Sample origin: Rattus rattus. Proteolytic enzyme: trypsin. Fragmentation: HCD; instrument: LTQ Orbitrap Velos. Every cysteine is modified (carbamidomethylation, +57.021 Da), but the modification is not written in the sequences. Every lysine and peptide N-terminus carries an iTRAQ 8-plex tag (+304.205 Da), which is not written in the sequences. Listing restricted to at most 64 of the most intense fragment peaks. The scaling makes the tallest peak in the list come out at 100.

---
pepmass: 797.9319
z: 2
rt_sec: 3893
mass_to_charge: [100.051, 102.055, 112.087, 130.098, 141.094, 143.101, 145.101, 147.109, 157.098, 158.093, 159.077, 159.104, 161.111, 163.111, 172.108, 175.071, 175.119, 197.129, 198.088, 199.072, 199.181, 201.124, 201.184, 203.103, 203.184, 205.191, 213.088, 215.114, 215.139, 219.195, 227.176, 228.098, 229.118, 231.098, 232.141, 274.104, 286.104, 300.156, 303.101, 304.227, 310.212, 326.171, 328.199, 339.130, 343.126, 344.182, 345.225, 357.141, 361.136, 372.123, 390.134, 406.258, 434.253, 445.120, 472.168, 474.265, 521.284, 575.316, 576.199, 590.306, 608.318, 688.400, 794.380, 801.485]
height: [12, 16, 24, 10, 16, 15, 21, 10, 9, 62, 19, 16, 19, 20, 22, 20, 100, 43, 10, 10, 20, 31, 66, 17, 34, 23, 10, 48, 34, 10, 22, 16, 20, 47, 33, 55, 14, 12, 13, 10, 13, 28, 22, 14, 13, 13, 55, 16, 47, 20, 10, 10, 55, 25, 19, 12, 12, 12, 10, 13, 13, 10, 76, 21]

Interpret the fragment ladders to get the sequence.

The 2+ precursor at m/z 797.9319 corresponds to a neutral mass of 1593.849 Da.

y ladder from the C-terminus, baseline water + proton = 19.018:
y1 175.119: +156.101 = R
y2 232.141: +57.022 = G
y3 345.225: +113.084 = L/I
y4 474.265: +129.040 = E
y5 575.316: +101.051 = T
y6 688.400: +113.084 = L/I
y7 801.485: +113.085 = L/I
From the final y ion to the full peptide (MH+): 793.37 = unidentified residues

b ladder, starting at 1.007 for a proton, read from the N-terminus:
b1 434.253: +433.246 = E with the terminal +304.21
b2 521.284: +87.031 = S
b3 608.318: +87.034 = S
b 794.380: +186.062 = tentatively W, or A + D, or E + G, order unknown

These singly charged ions give only part of the sequence: ESS(186.062 Da)LLTELGR. L = Leu or Ile.

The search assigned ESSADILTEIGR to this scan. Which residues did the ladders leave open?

AD accounts for the 186.062 gap (calc. 186.064).
Calculated mass 1593.852 Da; observed 1593.849 Da.

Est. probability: 99%
Ion assignments: 102.055 (imm E), 112.087 (imm R-NH3), 158.093 (y1-NH3), 175.119 (y1), 215.114 (y2-NH3), 232.141 (y2), 274.104 (SAD internal), 300.156 (ADI internal), 326.171 (LTE-H2O internal), 328.199 (y3-NH3), 344.182 (LTE internal), 345.225 (y3), 361.136 (SSAD internal), 406.258 (a1), 434.253 (b1), 474.265 (y4), 521.284 (b2), 575.316 (y5), 590.306 (b3-H2O), 608.318 (b3), 688.400 (y6), 794.380 (b5), 801.485 (y7)